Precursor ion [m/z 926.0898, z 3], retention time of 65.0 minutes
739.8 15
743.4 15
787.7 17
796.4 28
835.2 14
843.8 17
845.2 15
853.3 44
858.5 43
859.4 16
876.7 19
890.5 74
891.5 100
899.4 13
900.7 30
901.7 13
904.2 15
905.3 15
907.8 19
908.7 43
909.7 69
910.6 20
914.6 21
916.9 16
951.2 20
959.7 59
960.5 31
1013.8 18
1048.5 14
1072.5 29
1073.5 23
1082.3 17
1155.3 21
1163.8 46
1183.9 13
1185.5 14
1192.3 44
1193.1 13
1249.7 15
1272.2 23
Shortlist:
1) HVTSNASDSESSYLILITDEYGC[+57.0215]SK - 0.99
Chemical formula: C117H182N30O46S | Theoretical neutral mass: 2775.2545 Da | Error: -2.5 ppm | Share of listed intensity explained: 50% | Backbone bonds with an ion: 10 of 24 | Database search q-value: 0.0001 | From protein: Discs large MAGUK scaffold protein 1 (Dlg1, D3Z3B8) | Residues: 599-623 | Stretches of unproven order: H1-S9, E10-I15, S24-K25
Peaks accounted for:
739.8 15 none
743.4 15 y6
787.7 17 none
796.4 28 b15^2+
835.2 14 none
843.8 17 none
845.2 15 none
853.3 44 b16^2+
858.5 43 y7
859.4 16 y7 13C
876.7 19 none
890.5 74 none
891.5 100 none
899.4 13 b9
900.7 30 b17-H2O^2+
901.7 13 none
904.2 15 none
905.3 15 none
907.8 19 none
908.7 43 none
909.7 69 b17^2+
910.6 20 none
914.6 21 none
916.9 16 none
951.2 20 b18-H2O^2+
959.7 59 y8
960.5 31 y8 13C
1013.8 18 none
1048.5 14 none
1072.5 29 y9
1073.5 23 y9 13C
1082.3 17 b20^2+
1155.3 21 none
1163.8 46 b21^2+
1183.9 13 none
1185.5 14 none
1192.3 44 b22^2+
1193.1 13 none
1249.7 15 none
1272.2 23 b23^2+

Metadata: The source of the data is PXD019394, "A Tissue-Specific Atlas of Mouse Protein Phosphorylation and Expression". Origin (species): Mus musculus. Sample details: run type: fraction series; material: brain; extract: whole proteome, in-gel tryptic digest; fraction: 5. enzyme=trypsin. Precursors were fragmented using CID; instrument: LTQ Orbitrap. Fragment masses are of low resolution, good to about 0.5 m/z.